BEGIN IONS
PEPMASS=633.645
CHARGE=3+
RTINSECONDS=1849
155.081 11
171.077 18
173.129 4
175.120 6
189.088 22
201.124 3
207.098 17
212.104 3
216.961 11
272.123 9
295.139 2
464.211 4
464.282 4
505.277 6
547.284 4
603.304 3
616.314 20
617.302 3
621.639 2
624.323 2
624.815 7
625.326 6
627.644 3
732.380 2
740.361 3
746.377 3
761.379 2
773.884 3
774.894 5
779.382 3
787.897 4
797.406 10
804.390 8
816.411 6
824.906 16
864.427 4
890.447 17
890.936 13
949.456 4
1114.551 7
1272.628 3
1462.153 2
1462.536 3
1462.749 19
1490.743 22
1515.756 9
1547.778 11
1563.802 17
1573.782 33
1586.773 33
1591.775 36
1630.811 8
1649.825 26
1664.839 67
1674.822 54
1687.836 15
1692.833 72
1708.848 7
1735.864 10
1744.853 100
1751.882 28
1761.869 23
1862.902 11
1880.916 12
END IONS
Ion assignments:
155.081  b2
173.129  internal VT-CO
189.088  y2-H2O
201.124  internal VT
207.098  y2
212.104  b3
272.123  internal PSS
295.139  b4-H2O
627.644  p-H2O 3+
740.361  y7-H2O
787.897  b16-NH3 2+
864.427  y17-NH3 2+
890.447  b18 2+
1272.628  y12
1462.749  a15
1490.743  b15
1515.756  y14
1563.802  a16
1573.782  b16-H2O
1586.773  y15
1591.775  b16
1664.839  a17
1674.822  b17-H2O
1687.836  y16
1692.833  b17
1744.853  y17
1761.869  b18-H2O
Peptide candidates:
* GPGTASRPSSSRSYVTTST (confidence 99%)
Modified residues: none | Molecular formula: C77H127N25O31 | Calculated monoisotopic mass: 1897.9130 Da | Share of listed intensity explained: 67% | Protein match: Vimentin (VIM, P08670) | Protein positions: 17-35 | Organism: Homo sapiens | Measured neutral mass: 1897.913 Da | Stretches of unproven order: G1-P2, S6-R7, P8-V15

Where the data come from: Species: Homo sapiens. Sample details: extract: MHC class I immunoprecipitated peptides. The peptides under study were measured in the absence of a protease digestion step. These spectra were measured on orbitrap.